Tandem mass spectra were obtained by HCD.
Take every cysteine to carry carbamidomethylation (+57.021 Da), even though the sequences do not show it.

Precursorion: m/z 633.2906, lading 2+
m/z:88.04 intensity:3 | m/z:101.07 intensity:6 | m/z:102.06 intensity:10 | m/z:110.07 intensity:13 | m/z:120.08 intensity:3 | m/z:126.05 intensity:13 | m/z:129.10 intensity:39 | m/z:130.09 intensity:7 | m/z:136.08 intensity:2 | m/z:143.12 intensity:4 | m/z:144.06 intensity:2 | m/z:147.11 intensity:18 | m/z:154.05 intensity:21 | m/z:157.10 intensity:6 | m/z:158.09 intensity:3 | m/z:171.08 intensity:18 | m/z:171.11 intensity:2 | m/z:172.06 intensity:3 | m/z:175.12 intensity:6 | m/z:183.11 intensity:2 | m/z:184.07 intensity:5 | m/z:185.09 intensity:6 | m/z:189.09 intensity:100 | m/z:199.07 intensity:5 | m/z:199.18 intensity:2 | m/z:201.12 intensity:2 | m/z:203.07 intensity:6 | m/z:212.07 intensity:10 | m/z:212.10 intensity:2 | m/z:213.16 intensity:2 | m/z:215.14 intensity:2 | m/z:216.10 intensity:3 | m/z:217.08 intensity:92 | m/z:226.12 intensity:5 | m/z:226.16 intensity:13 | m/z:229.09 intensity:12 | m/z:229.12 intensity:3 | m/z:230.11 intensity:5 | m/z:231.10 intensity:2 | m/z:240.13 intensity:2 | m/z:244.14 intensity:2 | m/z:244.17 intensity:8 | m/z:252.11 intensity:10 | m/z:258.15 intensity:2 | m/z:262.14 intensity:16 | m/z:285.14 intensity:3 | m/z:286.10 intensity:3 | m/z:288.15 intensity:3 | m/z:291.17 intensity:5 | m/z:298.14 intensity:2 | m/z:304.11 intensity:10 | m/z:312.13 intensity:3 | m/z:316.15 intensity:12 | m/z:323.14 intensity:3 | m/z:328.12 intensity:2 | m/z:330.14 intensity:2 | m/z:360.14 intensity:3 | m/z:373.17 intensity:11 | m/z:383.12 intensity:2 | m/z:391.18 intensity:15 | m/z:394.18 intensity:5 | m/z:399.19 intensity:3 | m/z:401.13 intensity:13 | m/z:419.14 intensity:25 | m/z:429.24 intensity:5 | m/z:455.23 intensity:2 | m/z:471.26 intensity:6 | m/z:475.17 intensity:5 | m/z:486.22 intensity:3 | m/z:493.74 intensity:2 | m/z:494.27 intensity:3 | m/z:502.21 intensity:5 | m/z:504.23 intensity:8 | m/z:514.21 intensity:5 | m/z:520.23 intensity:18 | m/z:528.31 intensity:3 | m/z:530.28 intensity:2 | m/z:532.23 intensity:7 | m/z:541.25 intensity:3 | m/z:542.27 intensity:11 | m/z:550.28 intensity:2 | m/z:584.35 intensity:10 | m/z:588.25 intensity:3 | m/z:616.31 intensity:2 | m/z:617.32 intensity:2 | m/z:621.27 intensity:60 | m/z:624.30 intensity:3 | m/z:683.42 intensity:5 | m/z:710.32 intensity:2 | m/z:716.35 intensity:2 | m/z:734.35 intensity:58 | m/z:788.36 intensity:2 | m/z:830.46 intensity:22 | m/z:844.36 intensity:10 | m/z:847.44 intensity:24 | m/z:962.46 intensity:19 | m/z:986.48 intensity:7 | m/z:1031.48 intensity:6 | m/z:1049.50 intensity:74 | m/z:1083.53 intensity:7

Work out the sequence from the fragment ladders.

The precursor's neutral mass is 1264.567 Da, given m/z 633.2906 and charge 2+.

y series, C-terminal end first, starting from the mass of water plus a proton (19.018):
y1 147.11: +128.09 = K
y2 262.14: +115.03 = D
y3 391.18: +129.04 = E
y4 520.23: +129.05 = E
y5 621.27: +101.04 = T
y6 734.35: +113.08 = L/I
y7 847.44: +113.09 = L/I
y8 962.46: +115.02 = D
y9 1049.50: +87.04 = S
Whole peptide (MH+) minus the last y ion: 216.07 = possibly D + T, or E + S

b ions read from the N-terminal end; the starting point is a proton (1.007):
b2 217.08: +216.07 = possibly D + T, or E + S
b3 304.11: +87.03 = S
b4 419.14: +115.03 = D
b5 532.23: +113.09 = L/I

Putting the steps together: [gap 216.07]SDLLTEEDK. This is not a full sequence. L = Leu or Ile.

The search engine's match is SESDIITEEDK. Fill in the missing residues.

216.07 Da is SE, whose residues add up to 216.075.
Peptide mass: 1264.567 Da (calculated).

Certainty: very strong
Labelled peaks: 88.04 [imm(D)] | 102.06 [imm(E)] | 129.10 [y(1)-H2O] | 130.09 [y(1)-NH3] | 147.11 [y(1)] | 189.09 [a(2)] | 199.07 [b(2)-H2O] | 201.12 [internal DI-CO] | 203.07 [internal SD] | 215.14 [internal IT] | 217.08 [b(2)] | 229.12 [internal DI] | 231.10 [internal TE] | 262.14 [y(2)] | 286.10 [b(3)-H2O] | 298.14 [internal SDI-H2O] | 304.11 [b(3)] | 316.15 [internal SDI] | 360.14 [internal TEE] | 373.17 [y(3)-H2O] | 391.18 [y(3)] | 401.13 [b(4)-H2O] | 419.14 [b(4)] | 429.24 [internal SDII] | 475.17 [internal TEED] | 502.21 [y(4)-H2O] | 504.23 [a(5)] | 514.21 [b(5)-H2O] | 520.23 [y(4)] | 532.23 [b(5)] | 621.27 [y(5)] | 734.35 [y(6)] | 847.44 [y(7)] | 962.46 [y(8)] | 1031.48 [y(9)-H2O] | 1049.50 [y(9)]